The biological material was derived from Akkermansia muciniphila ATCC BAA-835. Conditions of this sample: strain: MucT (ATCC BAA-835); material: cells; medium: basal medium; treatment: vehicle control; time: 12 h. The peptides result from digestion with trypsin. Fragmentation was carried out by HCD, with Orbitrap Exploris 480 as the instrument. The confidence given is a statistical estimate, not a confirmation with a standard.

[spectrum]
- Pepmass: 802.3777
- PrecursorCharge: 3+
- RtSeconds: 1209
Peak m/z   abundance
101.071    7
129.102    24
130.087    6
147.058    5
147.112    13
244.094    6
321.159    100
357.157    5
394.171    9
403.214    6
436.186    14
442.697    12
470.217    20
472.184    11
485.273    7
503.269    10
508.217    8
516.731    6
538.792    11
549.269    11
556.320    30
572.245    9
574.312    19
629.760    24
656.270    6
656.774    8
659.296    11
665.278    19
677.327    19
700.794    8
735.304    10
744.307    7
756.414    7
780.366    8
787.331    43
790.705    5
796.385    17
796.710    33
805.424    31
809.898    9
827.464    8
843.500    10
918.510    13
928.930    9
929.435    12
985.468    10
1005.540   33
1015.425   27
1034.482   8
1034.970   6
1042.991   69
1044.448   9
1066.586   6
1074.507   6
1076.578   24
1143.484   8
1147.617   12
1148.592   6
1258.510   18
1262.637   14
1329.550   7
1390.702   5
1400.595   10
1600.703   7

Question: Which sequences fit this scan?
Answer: GGGSEDRQPMQDAASLKQLDC[Propionamide]K
How sure: very likely
Close rivals: none in contention

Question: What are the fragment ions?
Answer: y1 (147.11), y2 (321.16), y3 (436.19), y4 (549.27), y5 (677.33), y6 (805.42), y6^2 (403.21), y7 (918.51), y8 (1005.54), y8^2 (503.27), y9 (1076.58), y9^2 (538.79), y10 (1147.62), y10^2 (574.31), y11 (1262.64), y12 (1390.70), y14^2 (809.90), b8 (787.33), b8^2 (394.17), b9^2 (442.70), b10 (1015.43), b10^2 (508.22), b11 (1143.48), b11^2 (572.25), b12 (1258.51), b12^2 (629.76), b13 (1329.55), b13^2 (665.28), b14 (1400.60), b14^2 (700.79), b15^2 (744.31), b16 (1600.70), b18^2 (928.93), b19^2 (985.47), b20^2 (1042.99), y1-18 (129.10), y1-17 (130.09), b13-18^2 (656.27), b15-18^2 (735.30), b20-17^2 (1034.48), parent-17^3 (796.71), internal QD (244.09), internal QPM (357.16), internal PMQD (472.18), internal KQLD (485.27), imm(Q) (101.07), b13-18^2 isotope (656.77), b18^2 isotope (929.44)

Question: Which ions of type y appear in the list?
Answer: y1, y2, y3, y4, y5, y6, y7, y8, y9, y10, y11, y12 and y14.

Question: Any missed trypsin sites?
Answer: The peptide has 2, after R7 and K17.

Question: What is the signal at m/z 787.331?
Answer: Peak at m/z 787.331, assigned b8: the first 8 residues (GGGSEDRQ), charge 1+.